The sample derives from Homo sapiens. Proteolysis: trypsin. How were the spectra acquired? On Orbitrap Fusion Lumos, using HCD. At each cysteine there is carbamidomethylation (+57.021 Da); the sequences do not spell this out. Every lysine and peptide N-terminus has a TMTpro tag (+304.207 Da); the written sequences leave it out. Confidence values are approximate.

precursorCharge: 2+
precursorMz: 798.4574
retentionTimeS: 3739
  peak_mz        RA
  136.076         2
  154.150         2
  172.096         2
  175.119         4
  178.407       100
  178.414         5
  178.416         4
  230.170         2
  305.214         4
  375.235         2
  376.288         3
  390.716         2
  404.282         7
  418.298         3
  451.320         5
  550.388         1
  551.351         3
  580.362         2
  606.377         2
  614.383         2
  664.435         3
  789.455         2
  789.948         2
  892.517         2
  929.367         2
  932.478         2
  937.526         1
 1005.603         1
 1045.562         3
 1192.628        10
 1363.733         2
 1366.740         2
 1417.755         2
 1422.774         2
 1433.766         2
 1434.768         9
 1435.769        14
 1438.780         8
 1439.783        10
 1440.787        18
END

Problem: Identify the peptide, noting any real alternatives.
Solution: VFLGNGISELSR 99%

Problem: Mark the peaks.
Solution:
175.119 → y(1)
305.214 → intact tag
375.235 → y(3)
376.288 → a(1)
404.282 → b(1)
551.351 → b(2)
664.435 → b(3)
789.455 → prec-H2O²⁺
789.948 → prec-NH3²⁺
892.517 → b(6)
932.478 → y(9)
1005.603 → b(7)
1045.562 → y(10)
1192.628 → y(11)